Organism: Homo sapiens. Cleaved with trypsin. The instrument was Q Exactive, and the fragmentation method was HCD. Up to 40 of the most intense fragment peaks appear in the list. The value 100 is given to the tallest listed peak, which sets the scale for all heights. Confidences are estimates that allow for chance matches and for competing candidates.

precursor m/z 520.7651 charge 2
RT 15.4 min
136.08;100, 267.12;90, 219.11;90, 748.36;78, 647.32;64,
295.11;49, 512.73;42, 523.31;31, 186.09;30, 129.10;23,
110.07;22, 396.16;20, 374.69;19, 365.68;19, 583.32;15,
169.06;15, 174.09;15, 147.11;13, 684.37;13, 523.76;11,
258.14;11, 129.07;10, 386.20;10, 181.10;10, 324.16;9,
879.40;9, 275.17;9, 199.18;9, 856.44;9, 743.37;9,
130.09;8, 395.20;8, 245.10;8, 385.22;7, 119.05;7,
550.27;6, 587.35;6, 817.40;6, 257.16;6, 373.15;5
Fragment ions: {"y1": 147.11, "y2": 275.17, "b2": 186.09, "b4": 386.20, "y1-H2O": 129.10, "y1-NH3": 130.09, "y2-H2O": 257.16, "y2-NH3": 258.14, "b2-NH3": 169.06, "b6-H2O": 748.36, "b6-H2O^2": 374.69, "imm H": 110.07}
Candidates:
#1 GQLSWH[Carbamidomethyl]QK, probability 60%